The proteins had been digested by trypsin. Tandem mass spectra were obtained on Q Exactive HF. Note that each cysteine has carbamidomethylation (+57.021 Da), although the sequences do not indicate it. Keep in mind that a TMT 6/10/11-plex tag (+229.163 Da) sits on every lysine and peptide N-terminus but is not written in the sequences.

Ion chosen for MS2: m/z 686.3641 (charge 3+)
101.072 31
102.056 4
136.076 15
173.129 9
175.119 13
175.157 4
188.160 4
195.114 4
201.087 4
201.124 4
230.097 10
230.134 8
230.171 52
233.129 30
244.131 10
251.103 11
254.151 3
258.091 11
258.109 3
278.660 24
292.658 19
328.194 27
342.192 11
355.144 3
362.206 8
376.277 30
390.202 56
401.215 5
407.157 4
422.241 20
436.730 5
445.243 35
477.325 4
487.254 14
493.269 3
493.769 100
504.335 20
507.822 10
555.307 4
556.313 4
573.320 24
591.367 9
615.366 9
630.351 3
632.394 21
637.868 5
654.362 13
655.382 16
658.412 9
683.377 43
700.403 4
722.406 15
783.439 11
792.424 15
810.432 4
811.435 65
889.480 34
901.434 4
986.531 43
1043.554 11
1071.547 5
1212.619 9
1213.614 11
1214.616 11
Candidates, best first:
#1 CPPVQPYPPCQQK	firm
Mods: only the fixed ones | Bonds covered: 10 of 12 | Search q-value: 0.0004 | Order taken from the database: P3-V4, P6-Y7
Assigned peaks: imm. Q at 101.072, imm. Y at 136.076, int PP at 195.114, int PC-CO at 230.097, intact tag at 230.171, int PC at 258.091, int PPC at 355.144, a1 at 362.206, y1 at 376.277, b1 at 390.202, int PPVQ at 422.241, y5-NH3(2+) at 436.730, y5(2+) at 445.243, b2 at 487.254, y6(2+) at 493.769, y2 at 504.335, a3 at 556.313, y3-NH3 at 615.366, y3 at 632.394, a4 at 655.382, b4 at 683.377, a5 at 783.439, y4 at 792.424, b5 at 811.435, y5 at 889.480, y6 at 986.531, a7 at 1043.554, b7 at 1071.547